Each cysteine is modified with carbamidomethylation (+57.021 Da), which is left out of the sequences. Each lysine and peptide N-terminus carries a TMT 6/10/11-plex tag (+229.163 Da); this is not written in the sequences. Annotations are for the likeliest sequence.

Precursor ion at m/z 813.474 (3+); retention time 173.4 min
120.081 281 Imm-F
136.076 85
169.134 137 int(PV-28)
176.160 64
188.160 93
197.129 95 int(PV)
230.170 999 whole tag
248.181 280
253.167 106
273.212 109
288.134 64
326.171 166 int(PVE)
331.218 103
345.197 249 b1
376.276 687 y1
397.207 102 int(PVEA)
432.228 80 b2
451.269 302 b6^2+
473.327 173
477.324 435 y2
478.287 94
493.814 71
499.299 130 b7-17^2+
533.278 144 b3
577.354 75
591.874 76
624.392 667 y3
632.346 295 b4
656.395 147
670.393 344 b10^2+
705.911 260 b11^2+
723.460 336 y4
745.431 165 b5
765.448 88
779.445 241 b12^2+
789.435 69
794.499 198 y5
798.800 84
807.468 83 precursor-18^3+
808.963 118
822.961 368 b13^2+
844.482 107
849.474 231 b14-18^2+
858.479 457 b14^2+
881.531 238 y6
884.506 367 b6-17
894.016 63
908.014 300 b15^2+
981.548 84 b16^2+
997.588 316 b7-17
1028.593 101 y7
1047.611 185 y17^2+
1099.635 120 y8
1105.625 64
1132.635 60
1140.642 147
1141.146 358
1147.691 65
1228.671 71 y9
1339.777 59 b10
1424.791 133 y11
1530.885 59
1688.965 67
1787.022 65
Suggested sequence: DSTVLRLPVEAFSAVFTK (99%)
Modifications: only the fixed ones | Chemical formula: C107[13C]8H186N24[15N]2O31 | Share of listed intensity explained: 76% | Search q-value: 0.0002 | Source protein: Patatin-like phospholipase domain-containing protein 6 (PNPLA6, Q8IY17) | Taxon: Homo sapiens | Measured neutral mass: 2437.400 Da

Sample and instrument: The sample comes from Homo sapiens. Sample conditions: material: lung tissue; clinical group: never-smoker lung adenocarcinoma without EGFR or ALK alteration; extract: tryptic peptides, high-pH reversed-phase fraction, global proteome; fraction: 3. Digest: trypsin. Spectra were acquired by HCD fragmentation; the instrument was Q Exactive.